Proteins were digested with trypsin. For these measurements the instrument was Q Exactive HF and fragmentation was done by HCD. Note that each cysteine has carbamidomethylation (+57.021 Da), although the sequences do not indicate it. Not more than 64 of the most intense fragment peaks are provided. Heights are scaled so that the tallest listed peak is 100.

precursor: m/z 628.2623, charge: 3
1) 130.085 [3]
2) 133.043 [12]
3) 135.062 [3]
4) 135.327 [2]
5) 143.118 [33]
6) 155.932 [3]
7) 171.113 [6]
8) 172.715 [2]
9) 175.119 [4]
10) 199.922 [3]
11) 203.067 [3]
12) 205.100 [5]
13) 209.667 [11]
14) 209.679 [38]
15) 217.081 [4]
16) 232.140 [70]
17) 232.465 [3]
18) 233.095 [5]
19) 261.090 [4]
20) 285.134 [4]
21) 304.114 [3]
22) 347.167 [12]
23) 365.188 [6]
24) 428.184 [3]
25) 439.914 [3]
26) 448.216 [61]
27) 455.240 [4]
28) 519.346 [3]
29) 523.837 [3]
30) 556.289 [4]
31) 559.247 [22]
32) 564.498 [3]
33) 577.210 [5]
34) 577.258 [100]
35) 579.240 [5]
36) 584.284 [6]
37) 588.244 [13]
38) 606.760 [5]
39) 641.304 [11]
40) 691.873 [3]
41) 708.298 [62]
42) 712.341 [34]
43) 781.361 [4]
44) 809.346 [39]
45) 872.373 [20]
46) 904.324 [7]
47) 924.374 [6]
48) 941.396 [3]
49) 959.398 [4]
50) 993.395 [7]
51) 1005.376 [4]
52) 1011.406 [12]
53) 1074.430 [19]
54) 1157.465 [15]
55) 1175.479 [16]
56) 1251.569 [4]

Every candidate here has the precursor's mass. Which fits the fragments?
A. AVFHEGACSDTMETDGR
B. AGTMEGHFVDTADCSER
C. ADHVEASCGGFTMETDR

AVFHEGACSDTMETDGR, candidate A.

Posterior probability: 99%
Interpreted peaks: y5 = 577.258; y2 = 232.140; y6 = 708.298; y4 = 448.216; y7 = 809.346; b7 = 712.341; a2 = 143.118; y5-H2O = 559.247; b8 = 872.373; b10 = 1074.430; b11 = 1175.479; b11-H2O = 1157.465; b11^2 = 588.244; y3 = 347.167; imm. C(cam) = 133.043; y9 = 1011.406; b6 = 641.304; y9-H2O = 993.395; y8 = 924.374; b2 = 171.113; b5 = 584.284; internal-TM = 233.095; b11-H2O^2 = 579.240; internal-TM-CO = 205.100; b4 = 455.240; internal-FH = 285.134; internal-ME = 261.090; b9 = 959.398; internal-DT = 217.081; a5 = 556.289; y1 = 175.119; internal-SDT = 304.114; b9-H2O = 941.396; internal-SD = 203.067